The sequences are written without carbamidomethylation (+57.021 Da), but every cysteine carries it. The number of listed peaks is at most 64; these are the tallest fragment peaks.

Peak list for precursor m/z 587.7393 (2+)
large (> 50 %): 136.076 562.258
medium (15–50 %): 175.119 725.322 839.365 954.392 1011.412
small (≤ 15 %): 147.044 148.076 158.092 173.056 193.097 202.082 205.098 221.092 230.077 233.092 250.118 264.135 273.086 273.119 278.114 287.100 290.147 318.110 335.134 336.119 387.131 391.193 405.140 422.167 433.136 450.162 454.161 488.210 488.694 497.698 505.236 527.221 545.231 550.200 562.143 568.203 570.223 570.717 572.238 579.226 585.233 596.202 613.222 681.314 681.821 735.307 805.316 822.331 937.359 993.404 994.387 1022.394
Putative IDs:
  YGDNYGNTDR: secure
Mods: none
Elemental formula: C48H67N15O20
Theoretical neutral mass: 1173.4687 Da
Error: -3.9 ppm
Matched intensity: 88%
Bonds covered: 9 of 9
Protein: Uncharacterized protein (RvY_02388-1, A0A1D1UMW5)
Location: 216-225
Species: Ramazzottius varieornatus
Measured neutral mass: 1173.464 Da
Residues the ladder does not order: none
Peak identities: y1 (175.119), y2 (290.147), y3 (391.193), y4 (505.236), y5 (562.258), y6 (725.322), y7 (839.365), y8 (954.392), y9 (1011.412), b2 (221.092), b3 (336.119), b4 (450.162), b5 (613.222), y1-NH3 (158.092), y2-NH3 (273.119), y4-NH3 (488.210), y5-NH3 (545.231), y7-NH3 (822.331), y8-NH3 (937.359), y9-H2O (993.404), y9-NH3 (994.387), y9-NH3²⁺ (497.698), b3-H2O (318.110), b4-NH3 (433.136), b5-NH3 (596.202), a2 (193.097), a4 (422.167), a5 (585.233), prec-NH3²⁺ (579.226), int(GD) (173.056), int(DN-CO) (202.082), int(DN) (230.077), int(NY-CO) (250.118), int(NY) (278.114), int(GDN) (287.100), int(NYG) (335.134), imm(Y) (136.076)

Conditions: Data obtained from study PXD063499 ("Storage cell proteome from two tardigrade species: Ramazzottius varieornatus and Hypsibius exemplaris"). Species listed for the study: Ramazzottius varieornatus and Hypsibius exemplaris. Recorded for this sample: material: storage cells; treatment: starved 48 h. The digestion used trypsin. Data were collected with HCD fragmentation on Orbitrap Exploris 480.